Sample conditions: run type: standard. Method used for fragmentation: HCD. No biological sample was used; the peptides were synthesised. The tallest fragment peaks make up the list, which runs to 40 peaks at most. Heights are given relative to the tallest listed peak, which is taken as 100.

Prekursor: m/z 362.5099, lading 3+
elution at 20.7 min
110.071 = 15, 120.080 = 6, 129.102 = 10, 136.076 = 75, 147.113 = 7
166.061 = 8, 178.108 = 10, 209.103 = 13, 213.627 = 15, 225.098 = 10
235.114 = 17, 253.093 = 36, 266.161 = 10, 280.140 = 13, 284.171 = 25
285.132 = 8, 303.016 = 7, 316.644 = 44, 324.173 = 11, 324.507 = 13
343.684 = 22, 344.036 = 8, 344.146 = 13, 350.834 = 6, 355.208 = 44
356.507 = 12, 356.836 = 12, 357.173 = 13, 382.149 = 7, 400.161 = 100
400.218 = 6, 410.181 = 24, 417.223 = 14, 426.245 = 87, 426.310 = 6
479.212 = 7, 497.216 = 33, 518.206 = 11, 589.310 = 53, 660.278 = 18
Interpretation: DHFPYAAHK (confidence 99%)
Modified residues: none | Elemental formula: C51H68N14O13 | Monoisotopic mass: 1084.5090 Da | Precursor mass error: -1.1 ppm | Bonds covered: 7 of 8
Peak identities: y1 = 147.113, y2 = 284.171, y3 = 355.208, y3 2+ = 178.108, y4 = 426.245, y4 2+ = 213.627, y5 = 589.310, y6 2+ = 343.684, y7 2+ = 417.223, b2 = 253.093, b3 = 400.161, b4 = 497.216, b5 = 660.278, y1-H2O = 129.102, y2-H2O = 266.161, b3-H2O = 382.149, a2 = 225.098, parent-H2O 3+ = 356.507, parent-NH3 3+ = 356.836, internal-AH = 209.103, internal-AAH = 280.140, Imm-H = 110.071, Imm-F = 120.080, Imm-Y = 136.076, parent-NH3 3+ M+1 = 357.173